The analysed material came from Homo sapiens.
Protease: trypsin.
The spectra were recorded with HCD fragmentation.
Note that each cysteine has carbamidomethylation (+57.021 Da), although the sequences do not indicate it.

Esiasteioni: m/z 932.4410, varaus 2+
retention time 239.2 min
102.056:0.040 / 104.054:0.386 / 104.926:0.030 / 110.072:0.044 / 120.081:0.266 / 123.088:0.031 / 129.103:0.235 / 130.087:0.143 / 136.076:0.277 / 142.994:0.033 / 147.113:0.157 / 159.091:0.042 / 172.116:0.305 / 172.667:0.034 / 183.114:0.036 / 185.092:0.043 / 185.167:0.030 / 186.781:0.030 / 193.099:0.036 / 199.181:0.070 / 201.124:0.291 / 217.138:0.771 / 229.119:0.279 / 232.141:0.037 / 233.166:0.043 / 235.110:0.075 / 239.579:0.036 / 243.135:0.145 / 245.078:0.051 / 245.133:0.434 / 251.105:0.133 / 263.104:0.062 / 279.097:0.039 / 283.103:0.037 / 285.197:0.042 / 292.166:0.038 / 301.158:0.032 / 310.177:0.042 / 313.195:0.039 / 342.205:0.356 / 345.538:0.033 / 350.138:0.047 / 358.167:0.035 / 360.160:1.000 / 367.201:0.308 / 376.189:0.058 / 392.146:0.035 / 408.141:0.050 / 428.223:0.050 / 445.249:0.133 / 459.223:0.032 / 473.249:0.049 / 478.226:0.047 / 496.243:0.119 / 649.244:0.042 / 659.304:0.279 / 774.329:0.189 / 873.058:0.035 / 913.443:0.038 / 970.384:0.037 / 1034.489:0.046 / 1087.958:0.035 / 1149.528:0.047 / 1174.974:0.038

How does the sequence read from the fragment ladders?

The neutral mass calculated from the precursor m/z 932.4410 and charge 2+ is 1862.867 Da.

y ladder, read from the C-terminal end, beginning with water plus a proton (19.018):
y1 147.113: +128.095 = K
y2 310.177: +163.064 = Y
y3 367.201: +57.024 = G
y4 496.243: +129.042 = E
y5 659.304: +163.061 = Y
y6 774.329: +115.025 = D
y8 1034.489: +260.160 = a gap consistent with F + L/I
y9 1149.528: +115.039 = D
Delta mass, final y ion to intact peptide (MH+): 714.35 = a gap (residues unknown)

b-ion series, N-terminus onward, starting at 1.007 (a proton):
b2 245.133: +244.126 = a gap consistent with F + P, or L/I + M
b3 360.160: +115.027 = D
b4 473.249: +113.089 = L/I

Across the two ladders, b 473.249 to the complement of y 1149.528: 242.11 = a gap consistent with N + Q

Partial sequence: <244.126>DL<242.11>D<260.160>DYEGYK. I and L are not distinguished.

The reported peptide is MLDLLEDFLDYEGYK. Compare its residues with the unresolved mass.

The gap of 244.126 is ML, calculated 244.125.
The gap of 242.11 is LE, calculated 242.127.
The gap of 260.160 is FL, calculated 260.152.
The peptide's calculated mass is 1862.865 Da.

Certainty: 99%
Peak labels: 102.06 = imm. E, 104.05 = imm. M, 120.08 = imm. F, 129.10 = y1-H2O, 130.09 = y1-NH3, 136.08 = imm. Y, 147.11 = y1, 201.12 = internal LD-CO, 217.14 = a2, 229.12 = internal LD, 235.11 = internal DF-CO, 243.14 = internal LE, 245.08 = internal ED, 245.13 = b2, 251.11 = internal DY-CO, 263.10 = internal DF, 279.10 = internal DY, 292.17 = y2-H2O, 310.18 = y2, 342.21 = internal LDL, 350.14 = internal YEG, 360.16 = b3, 367.20 = y3, 376.19 = internal DFL, 392.15 = internal EDF, 408.14 = internal DYE, 445.25 = a4, 473.25 = b4, 478.23 = y4-H2O, 496.24 = y4, 659.30 = y5, 774.33 = y6, 1034.49 = y8, 1149.53 = y9